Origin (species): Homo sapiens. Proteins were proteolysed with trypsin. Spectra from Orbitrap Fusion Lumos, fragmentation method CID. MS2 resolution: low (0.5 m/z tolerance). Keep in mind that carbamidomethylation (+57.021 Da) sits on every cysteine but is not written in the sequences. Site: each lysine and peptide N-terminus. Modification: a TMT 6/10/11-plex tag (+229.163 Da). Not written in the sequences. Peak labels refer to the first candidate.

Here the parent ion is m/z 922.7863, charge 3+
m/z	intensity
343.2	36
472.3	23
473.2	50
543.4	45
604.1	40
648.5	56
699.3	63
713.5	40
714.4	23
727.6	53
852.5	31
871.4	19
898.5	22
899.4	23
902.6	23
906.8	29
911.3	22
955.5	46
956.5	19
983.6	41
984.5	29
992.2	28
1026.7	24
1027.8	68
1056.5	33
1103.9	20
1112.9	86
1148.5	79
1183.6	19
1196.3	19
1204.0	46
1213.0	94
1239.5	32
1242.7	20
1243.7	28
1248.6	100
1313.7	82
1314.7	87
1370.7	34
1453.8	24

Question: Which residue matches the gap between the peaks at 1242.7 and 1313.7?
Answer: gap=71.0; residue=alanine (A); residue mass=71.0

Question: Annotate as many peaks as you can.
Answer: 343.2 -> y3; 472.3 -> y4; 543.4 -> y5; 713.5 -> y7; 898.5 -> y10; 955.5 -> y11; 1026.7 -> y12; 699.3 -> y16^2; 1453.8 -> y17; 727.6 -> y17^2; 852.5 -> b5; 983.6 -> b6; 1242.7 -> b9; 1313.7 -> b10; 1370.7 -> b11; 906.8 -> b16^2; 992.2 -> b19^2; 1027.8 -> b20^2; 1112.9 -> b22^2; 1148.5 -> b23^2; 1213.0 -> b24^2; 714.4 -> y7 isotope; 956.5 -> y11 isotope; 984.5 -> b6 isotope

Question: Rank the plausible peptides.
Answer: SM(+15.99)FLQMGTTAGPSGEAGGGAGLAEAPR
Reliability: good
Could also be: SMFLQM(+15.99)GTTAGPSGEAGGGAGLAEAPR (speculative)
Localization is not certain.

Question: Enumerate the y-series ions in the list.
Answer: y3, y4, y5, y7, y10, y11, y12, y16 and y17.

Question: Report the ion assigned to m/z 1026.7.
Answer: The ion observed at m/z 1026.7 is y12. It represents the last 12 residues (AGGGAGLAEAPR), charge 1+.

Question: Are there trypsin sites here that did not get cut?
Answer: Missed sites: 0.

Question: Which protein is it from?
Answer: Neurabin-2 (PPP1R9B, Q96SB3), residues 59 to 85.